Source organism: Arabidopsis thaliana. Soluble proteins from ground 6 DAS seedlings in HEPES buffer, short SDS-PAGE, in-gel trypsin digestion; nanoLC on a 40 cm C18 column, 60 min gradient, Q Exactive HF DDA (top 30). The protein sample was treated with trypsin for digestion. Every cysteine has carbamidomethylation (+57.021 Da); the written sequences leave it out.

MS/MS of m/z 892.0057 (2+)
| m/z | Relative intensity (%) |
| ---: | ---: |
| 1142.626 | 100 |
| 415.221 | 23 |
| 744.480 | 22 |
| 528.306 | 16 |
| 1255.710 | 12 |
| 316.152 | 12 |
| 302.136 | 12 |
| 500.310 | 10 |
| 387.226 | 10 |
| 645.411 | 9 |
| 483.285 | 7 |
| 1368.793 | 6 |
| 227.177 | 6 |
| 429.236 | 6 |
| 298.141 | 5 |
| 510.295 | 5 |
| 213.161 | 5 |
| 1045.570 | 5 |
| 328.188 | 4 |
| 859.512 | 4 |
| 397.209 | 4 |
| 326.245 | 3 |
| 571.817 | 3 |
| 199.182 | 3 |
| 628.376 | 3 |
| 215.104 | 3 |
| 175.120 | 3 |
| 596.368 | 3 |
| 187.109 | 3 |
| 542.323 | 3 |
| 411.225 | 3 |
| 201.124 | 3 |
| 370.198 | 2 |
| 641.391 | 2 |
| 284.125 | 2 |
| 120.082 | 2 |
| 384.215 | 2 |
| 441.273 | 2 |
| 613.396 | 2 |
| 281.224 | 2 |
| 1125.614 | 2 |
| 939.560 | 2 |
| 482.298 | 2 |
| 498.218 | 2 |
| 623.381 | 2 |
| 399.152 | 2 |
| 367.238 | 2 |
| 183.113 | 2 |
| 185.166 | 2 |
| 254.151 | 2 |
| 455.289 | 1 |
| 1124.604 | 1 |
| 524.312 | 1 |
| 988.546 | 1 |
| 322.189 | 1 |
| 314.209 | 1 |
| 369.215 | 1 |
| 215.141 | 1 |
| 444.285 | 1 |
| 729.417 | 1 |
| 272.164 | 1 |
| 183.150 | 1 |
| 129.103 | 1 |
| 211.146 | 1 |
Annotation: 175.120 y1 | 322.189 y2 | 645.411 y5 | 744.480 y6 | 859.512 y7 | 988.546 y8 | 1045.570 y9 | 1142.626 y10 | 571.817 y10++ | 1255.710 y11 | 1368.793 y12 | 201.124 b2 | 316.152 b3 | 415.221 b4 | 528.306 b5 | 641.391 b6 | 183.113 b2-H2O | 298.141 b3-H2O | 397.209 b4-H2O | 510.295 b5-H2O | 623.381 b6-H2O | 387.226 a4 | 500.310 a5 | 613.396 a6 | 183.150 internal-LP-CO | 185.166 internal-VL-CO | 187.109 internal-DV-CO | 199.182 internal-LL-CO | 211.146 internal-LP | 213.161 internal-VL | 215.104 internal-DV | 227.177 internal-LL | 284.125 internal-PGE | 302.136 internal-SDV | 326.245 internal-VLL | 328.188 internal-DVL | 399.152 internal-PGED | 441.273 internal-DVLL | 498.218 internal-PGEDV | 120.082 immonium F
Top hit: LSDVLLPGEDVPLLFR - near certain
Modifications: none | Precursor mass error: +2.3 ppm | Matched intensity: 86% | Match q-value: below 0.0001 | Neutral mass: 1781.997 Da | Order not shown by the fragments: L1-S2, P12-L14